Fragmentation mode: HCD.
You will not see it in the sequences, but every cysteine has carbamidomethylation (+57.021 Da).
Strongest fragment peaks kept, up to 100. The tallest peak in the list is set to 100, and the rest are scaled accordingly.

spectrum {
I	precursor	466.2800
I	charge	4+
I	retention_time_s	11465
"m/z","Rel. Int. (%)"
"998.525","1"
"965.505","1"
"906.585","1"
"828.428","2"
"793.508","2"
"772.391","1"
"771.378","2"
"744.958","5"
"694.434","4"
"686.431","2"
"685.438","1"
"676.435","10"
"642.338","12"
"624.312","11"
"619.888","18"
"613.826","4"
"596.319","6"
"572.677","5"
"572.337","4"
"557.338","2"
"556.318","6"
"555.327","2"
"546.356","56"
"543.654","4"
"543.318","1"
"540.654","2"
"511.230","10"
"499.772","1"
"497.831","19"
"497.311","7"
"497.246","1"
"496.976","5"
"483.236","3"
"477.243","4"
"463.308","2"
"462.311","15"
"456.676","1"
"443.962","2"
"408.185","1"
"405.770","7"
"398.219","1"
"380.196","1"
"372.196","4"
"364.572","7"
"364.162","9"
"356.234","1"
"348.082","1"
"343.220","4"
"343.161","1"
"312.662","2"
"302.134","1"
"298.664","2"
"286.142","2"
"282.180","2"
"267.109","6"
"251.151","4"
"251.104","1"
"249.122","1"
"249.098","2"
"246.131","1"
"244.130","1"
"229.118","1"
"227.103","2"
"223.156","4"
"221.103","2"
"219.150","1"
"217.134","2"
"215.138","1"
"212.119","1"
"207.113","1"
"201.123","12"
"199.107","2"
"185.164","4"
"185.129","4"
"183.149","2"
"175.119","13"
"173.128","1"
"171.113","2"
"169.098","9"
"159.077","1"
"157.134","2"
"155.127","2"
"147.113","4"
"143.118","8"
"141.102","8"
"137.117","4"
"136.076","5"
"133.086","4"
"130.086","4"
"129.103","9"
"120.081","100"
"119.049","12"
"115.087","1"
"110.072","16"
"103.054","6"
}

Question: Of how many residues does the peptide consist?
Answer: It has 16 residues.

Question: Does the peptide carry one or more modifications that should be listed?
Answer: No, there is none to report.

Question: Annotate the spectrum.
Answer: y(1) +R at 175.12; y(6) 2+ at 356.23; y(7) 2+ +V at 405.77; y(8) 2+ +L at 462.31; y(9) 2+ +A at 497.83; y(10) 2+ +P at 546.36; y(10) 3+ at 364.57; y(11) 2+ +F at 619.89; y(12) 2+ +I at 676.44; y(13) 2+ +H at 744.96; y(13) 3+ at 496.98; y(15) 3+ +PE at 572.34; b(4) at 511.23; b(5) +I at 624.31; b(5) 2+ at 312.66; b(6) +F at 771.38; y(6)-NH3 at 694.43; y(7)-NH3 at 793.51; y(8)-NH3 at 906.59; a(2) at 217.13; a(4) at 483.24; a(5) at 596.32; int(PA-CO) at 141.10; int(AL-CO) at 157.13; int(PA) at 169.10; int(AL) at 185.13; int(PE-CO) at 199.11; int(HI-CO) at 223.16; int(PE) at 227.10; int(EH-H2O) at 249.10; int(HI) at 251.15; int(EH) at 267.11; int(PAL) at 282.18; int(PEH) at 364.16; int(EHI) at 380.20; int(HIF) at 398.22; int(PEHI) at 477.24; imm H at 110.07; imm F at 120.08; y(13) 3+ M+1 at 497.31; y(15) 3+ M+1 at 572.68

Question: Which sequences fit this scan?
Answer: FPEHIFPALVGRPIIR
Posterior probability: 90%